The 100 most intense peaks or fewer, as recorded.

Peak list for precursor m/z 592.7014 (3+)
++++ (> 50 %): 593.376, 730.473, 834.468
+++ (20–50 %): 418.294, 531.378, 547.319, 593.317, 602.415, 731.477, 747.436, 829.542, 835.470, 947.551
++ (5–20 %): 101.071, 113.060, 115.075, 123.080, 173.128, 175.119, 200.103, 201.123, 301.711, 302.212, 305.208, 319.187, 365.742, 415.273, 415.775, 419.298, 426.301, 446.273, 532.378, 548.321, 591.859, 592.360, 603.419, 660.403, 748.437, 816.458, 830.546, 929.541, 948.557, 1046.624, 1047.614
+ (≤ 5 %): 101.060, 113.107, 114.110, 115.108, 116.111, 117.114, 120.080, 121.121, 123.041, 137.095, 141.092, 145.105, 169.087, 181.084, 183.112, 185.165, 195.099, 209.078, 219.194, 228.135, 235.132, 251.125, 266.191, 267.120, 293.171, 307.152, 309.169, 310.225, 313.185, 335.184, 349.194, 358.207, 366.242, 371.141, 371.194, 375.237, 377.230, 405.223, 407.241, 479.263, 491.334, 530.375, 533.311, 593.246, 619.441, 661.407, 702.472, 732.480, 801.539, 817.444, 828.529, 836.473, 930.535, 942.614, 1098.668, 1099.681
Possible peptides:
1. (+304.21)-LIAQVISSLTASLR (prob. 0.99)
Modified residues: an iTRAQ 8-plex tag on the N-terminus
Monoisotopic mass: 1775.0823 Da
Precursor error: +0.0 ppm
Bonds covered: 12 of 13
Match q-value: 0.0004
Protein: Tubulin alpha chain (Q5G916)
Location: 230-243
Order taken from the database: S12-L13
Fragment ions: y1 = 175.119, y3 = 375.237, y4 = 446.273, y5 = 547.319, y6 = 660.403, y7 = 747.436, y8 = 834.468, y9 = 947.551, y10 = 1046.624, b1 = 418.294, b2 = 531.378, b3 = 602.415, b4 = 730.473, b5 = 829.542, b6 = 942.614, y3-NH3 = 358.207, y8-H2O = 816.458, y8-NH3 = 817.444, y9-H2O = 929.541, b8-H2O = 1098.668, int IS-CO = 173.128, int IS-H2O = 183.112, int AQ = 200.103, int IS = 201.123, int QV = 228.135, int IAQ = 313.185, imm(Q) = 101.071, tag reporter = 113.107, tag reporter = 114.110, tag reporter = 115.108, tag reporter = 116.111, tag reporter = 117.114, tag reporter = 121.121, b1 isotope = 419.298, b2 isotope = 532.378, y5 isotope = 548.321, b3 isotope = 603.419, y6 isotope = 661.407, b4 isotope = 731.477, b4 2nd isotope = 732.480, y7 isotope = 748.437, b5 isotope = 830.546, y8 isotope = 835.470, y8 2nd isotope = 836.473, y9 isotope = 948.557, b8-H2O isotope = 1099.681

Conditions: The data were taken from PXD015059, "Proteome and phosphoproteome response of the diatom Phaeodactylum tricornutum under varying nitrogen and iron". Source species: Phaeodactylum tricornutum. Trypsin digestion, iTRAQ 8-plex labelling, fractionation, IMAC phosphopeptide enrichment for phospho runs, LC-MS/MS on LTQ Orbitrap Velos or Velos Pro. The digesting enzyme was trypsin. MS used: LTQ Orbitrap Velos.